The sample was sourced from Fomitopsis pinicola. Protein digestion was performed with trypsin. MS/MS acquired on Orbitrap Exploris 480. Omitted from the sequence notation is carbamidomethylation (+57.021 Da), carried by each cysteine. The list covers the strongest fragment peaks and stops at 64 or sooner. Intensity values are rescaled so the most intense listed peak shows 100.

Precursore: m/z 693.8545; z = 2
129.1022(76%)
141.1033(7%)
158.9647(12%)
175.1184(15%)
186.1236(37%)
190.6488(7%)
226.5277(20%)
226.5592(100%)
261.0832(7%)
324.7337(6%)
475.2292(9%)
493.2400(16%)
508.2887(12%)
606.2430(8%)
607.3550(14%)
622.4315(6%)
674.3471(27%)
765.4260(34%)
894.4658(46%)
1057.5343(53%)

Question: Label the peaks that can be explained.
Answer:
175.1184 → y1
508.2887 → y4
607.3550 → y5
765.4260 → y7
894.4658 → y8
1057.5343 → y9
493.2400 → b5
475.2292 → b5-18

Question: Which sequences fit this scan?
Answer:
  SGGKYEGTVGLYR 0.99

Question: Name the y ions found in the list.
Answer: y1, y4, y5, y7, y8 and y9.

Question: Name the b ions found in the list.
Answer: b5.